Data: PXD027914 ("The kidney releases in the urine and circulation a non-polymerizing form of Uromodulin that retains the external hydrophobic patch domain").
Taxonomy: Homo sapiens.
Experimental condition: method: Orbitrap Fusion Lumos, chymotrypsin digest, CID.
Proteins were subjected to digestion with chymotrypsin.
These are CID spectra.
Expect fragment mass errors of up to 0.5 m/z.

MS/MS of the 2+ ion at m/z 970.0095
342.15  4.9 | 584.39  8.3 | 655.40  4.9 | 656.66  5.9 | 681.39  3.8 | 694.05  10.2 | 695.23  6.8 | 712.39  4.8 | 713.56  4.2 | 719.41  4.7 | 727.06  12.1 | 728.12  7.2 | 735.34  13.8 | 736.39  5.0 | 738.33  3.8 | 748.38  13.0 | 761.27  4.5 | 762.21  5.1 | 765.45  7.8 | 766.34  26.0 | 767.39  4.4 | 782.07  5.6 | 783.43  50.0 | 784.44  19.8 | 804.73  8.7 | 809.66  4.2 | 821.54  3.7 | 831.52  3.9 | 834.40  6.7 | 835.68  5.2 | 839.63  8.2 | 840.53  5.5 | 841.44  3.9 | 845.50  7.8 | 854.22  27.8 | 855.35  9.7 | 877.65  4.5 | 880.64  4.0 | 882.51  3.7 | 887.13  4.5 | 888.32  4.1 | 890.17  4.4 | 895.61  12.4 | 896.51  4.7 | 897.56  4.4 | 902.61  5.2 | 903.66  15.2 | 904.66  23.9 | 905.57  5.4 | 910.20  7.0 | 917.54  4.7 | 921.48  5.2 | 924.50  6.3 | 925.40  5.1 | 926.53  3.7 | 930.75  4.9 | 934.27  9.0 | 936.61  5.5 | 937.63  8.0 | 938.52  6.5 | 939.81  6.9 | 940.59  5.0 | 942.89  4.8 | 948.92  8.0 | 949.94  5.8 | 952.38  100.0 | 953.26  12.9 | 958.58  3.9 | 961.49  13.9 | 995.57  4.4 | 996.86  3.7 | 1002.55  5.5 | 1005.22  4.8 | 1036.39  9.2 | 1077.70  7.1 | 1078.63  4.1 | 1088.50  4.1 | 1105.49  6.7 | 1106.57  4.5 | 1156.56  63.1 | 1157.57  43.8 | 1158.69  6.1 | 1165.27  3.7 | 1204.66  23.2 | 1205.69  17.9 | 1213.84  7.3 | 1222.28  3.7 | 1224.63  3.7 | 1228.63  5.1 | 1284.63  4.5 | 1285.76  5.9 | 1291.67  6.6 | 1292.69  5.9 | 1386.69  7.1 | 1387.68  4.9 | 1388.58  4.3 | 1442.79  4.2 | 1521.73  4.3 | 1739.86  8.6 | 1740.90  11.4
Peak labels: 735.34 (y8); 834.40 (y9 +V); 1002.55 (y11 +PA); 1156.56 (y13 +PG); 1284.63 (y14 +Q); 1442.79 (y16 +SA); 1739.86 (y19 +PSL); 584.39 (b6); 655.40 (b7 +A); 783.43 (b8 +Q); 937.63 (b10 +PG); 1204.66 (b13 +PAV); 1291.67 (b14 +S); 854.22 (b19++); 904.66 (b20++ +T); 765.45 (b8-H2O); 766.34 (b8-NH3); 1088.50 (b12-NH3); 895.61 (b20-H2O++); 736.39 (y8 iso1); 767.39 (b8-NH3 iso1); 784.44 (b8 iso1); 1157.57 (y13 iso1); 1205.69 (b13 iso1); 1292.69 (b14 iso1); 1740.90 (y19 iso1)
Leading candidate: AKPSLSAQPGPAVSSGGDVTL - 99%
Modified residues: none; Formula: C83H139N23O30; Calculated monoisotopic mass: 1938.0058 Da; Bond coverage: 11 of 20; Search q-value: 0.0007; Precursor neutral mass: 1938.004 Da